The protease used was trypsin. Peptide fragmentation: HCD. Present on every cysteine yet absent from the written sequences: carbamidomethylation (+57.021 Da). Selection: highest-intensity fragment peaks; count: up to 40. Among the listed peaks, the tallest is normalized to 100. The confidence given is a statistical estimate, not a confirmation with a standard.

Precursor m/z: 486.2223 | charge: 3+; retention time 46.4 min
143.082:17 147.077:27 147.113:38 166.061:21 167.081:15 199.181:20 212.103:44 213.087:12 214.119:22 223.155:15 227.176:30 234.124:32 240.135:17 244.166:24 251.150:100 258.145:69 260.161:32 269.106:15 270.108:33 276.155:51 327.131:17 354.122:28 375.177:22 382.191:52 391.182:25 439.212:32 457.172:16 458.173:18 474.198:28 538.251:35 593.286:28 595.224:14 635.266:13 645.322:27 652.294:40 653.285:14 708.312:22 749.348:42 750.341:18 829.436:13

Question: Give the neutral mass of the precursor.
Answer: (m/z − 1.00728) × 3 = 1455.645 Da.

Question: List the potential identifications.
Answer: LHMGPGDPNFDEK
Conf.: secure, 99%

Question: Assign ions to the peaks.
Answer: 147.113 [y1]; 212.103 [int(PN)]; 213.087 [int(DP)]; 223.155 [a2]; 251.150 [b2]; 258.145 [y2-H2O]; 269.106 [int(HM)]; 270.108 [int(PGD)]; 276.155 [y2]; 327.131 [int(DPN)]; 375.177 [y6^2+]; 382.191 [b3]; 391.182 [y3]; 439.212 [b4]; 474.198 [int(DPNF)]; 538.251 [y4]; 593.286 [b6]; 635.266 [y5-NH3]; 652.294 [y5]; 708.312 [b7]; 749.348 [y6]

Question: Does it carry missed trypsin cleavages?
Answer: No.

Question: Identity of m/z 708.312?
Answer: m/z 708.312 corresponds to b7, i.e. the first 7 residues (LHMGPGD), charge 1+.